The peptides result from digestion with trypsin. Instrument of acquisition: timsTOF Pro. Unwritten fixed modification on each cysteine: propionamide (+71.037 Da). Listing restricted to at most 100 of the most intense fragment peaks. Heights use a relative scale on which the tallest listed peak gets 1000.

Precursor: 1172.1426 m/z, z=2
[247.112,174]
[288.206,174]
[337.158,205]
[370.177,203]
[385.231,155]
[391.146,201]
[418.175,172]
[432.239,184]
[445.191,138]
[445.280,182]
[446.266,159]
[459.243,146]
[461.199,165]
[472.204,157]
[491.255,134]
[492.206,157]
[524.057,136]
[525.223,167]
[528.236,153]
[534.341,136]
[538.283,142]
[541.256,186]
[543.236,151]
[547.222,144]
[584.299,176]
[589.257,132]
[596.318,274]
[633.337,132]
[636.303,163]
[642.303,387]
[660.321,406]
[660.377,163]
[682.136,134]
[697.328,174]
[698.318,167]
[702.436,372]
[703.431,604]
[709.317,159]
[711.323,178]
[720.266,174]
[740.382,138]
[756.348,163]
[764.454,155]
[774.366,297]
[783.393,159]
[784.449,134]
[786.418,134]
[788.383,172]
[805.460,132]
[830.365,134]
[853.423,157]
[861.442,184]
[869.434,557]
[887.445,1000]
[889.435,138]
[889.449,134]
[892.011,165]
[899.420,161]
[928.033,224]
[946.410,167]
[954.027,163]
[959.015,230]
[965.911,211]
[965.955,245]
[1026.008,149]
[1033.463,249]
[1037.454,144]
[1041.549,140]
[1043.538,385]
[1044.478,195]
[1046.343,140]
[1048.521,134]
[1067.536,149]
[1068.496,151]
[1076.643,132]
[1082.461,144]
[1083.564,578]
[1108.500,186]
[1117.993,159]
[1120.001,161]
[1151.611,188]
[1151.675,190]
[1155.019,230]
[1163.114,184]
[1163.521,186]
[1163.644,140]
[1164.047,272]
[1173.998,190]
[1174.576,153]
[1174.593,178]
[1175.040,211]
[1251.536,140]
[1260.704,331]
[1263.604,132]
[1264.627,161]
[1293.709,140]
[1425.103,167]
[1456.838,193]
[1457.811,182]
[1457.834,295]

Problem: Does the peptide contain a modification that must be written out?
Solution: No modifications to list.

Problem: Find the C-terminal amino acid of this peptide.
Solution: R (arginine).

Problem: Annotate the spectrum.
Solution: 288.206: y2; 534.341: y4; 702.436: y6; 1076.643: y10; 1163.644: y11; 1260.704: y12; 1456.838: y14; 892.011: y17^2; 391.146: b4; 660.321: b7; 774.366: b8; 887.445: b9; 1083.564: b11; 472.204: b5-H2O; 543.236: b6-H2O; 642.303: b7-H2O; 756.348: b8-H2O; 869.434: b9-H2O; 1163.114: prec-H2O^2; 1457.834: y14 isotope

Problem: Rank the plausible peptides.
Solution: DTSSVAVNLPVPSGVAFPAVFLR
Estimated confidence: very high, 99%

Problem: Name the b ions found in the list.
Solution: b4, b7, b8, b9 and b11.

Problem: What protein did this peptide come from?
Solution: RNA polymerase II-associated protein 1 (RPAP1, Q9BWH6), residues 113 to 135.